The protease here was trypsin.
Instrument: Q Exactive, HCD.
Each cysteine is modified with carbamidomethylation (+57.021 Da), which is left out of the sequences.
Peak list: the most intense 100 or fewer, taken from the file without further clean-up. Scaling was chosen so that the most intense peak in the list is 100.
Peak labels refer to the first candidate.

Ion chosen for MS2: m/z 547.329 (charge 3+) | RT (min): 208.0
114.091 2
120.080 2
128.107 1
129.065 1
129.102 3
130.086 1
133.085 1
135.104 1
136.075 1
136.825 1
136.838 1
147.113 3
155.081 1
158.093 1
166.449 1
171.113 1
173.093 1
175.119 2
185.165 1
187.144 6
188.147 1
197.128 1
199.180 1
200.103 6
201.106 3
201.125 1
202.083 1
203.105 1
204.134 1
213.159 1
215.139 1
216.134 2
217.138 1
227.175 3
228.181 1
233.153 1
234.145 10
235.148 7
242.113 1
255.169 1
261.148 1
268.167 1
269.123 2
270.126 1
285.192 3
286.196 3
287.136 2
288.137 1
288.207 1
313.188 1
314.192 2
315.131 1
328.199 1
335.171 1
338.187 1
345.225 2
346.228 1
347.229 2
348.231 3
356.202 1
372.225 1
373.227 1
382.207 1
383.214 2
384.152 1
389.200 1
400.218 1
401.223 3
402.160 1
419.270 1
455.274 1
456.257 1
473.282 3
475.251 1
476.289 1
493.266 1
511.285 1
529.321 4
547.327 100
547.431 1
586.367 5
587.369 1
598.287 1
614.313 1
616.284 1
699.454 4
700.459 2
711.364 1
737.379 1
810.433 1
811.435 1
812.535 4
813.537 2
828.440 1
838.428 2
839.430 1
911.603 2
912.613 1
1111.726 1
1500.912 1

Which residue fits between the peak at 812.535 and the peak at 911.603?
A gap of 99.068 fits valine (V), residue mass 99.068.

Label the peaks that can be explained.
175.12 -> y1 +R | 288.21 -> y2 +L | 345.23 -> y3 +G | 473.28 -> y4 +Q | 586.37 -> y5 +L | 699.45 -> y6 +L | 812.54 -> y7 +I | 911.60 -> y8 +V | 1111.73 -> y10 +SL | 215.14 -> b2 +TI | 616.28 -> b6 | 828.44 -> b8 +LV | 158.09 -> y1-NH3 | 328.20 -> y3-NH3 | 455.27 -> y4-H2O | 456.26 -> y4-NH3 | 197.13 -> b2-H2O | 268.17 -> b3-H2O | 598.29 -> b6-H2O | 711.36 -> b7-H2O | 810.43 -> b8-H2O | 187.14 -> a2 | 547.33 -> parent^3 | 315.13 -> int. AEN | 402.16 -> int. AENS | 188.15 -> a2 13C | 346.23 -> y3 13C | 587.37 -> y5 13C | 700.46 -> y6 13C | 811.44 -> b8-H2O 13C | 813.54 -> y7 13C | 912.61 -> y8 13C

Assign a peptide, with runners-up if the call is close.
* TIAENSLVILLQGLR (prob. 0.95)

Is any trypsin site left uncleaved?
There are none.